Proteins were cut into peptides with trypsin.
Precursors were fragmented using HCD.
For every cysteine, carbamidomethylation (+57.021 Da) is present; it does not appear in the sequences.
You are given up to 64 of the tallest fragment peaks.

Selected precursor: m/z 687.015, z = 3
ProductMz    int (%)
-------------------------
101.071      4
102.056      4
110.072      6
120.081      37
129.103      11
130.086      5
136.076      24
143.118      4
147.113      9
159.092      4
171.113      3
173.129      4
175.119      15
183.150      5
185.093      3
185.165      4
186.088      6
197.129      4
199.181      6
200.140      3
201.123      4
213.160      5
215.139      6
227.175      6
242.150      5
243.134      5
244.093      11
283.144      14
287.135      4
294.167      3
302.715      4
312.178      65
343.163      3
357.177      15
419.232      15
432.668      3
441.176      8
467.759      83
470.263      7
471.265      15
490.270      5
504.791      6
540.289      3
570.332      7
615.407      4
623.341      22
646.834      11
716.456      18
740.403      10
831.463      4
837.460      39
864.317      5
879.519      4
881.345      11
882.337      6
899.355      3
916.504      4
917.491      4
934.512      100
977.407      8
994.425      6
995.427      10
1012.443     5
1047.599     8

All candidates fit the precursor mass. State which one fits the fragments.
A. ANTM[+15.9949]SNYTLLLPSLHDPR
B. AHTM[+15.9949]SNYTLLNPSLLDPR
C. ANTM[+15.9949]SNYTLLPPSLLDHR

Pick C, ANTM[+15.9949]SNYTLLPPSLLDHR.

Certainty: firm, 99%
Fragment annotation:
* 175.119 = y1
* 312.178 = y2
* 540.289 = y4
* 740.403 = y6
* 837.460 = y7
* 419.232 = y7(2+)
* 934.512 = y8
* 467.759 = y8(2+)
* 1047.599 = y9
* 186.088 = b2
* 287.135 = b3
* 899.355 = b8
* 1012.443 = b9
* 294.167 = y2-H2O
* 916.504 = y8-H2O
* 917.491 = y8-NH3
* 881.345 = b8-H2O
* 882.337 = b8-NH3
* 994.425 = b9-H2O
* 173.129 = SL-CO internal
* 185.093 = PS internal
* 197.129 = TL-H2O internal
* 199.181 = LL-CO internal
* 201.123 = SL internal
* 215.139 = TL internal
* 227.175 = LL internal
* 623.341 = PPSLLD internal
* 110.072 = Imm-H
* 136.076 = Imm-Y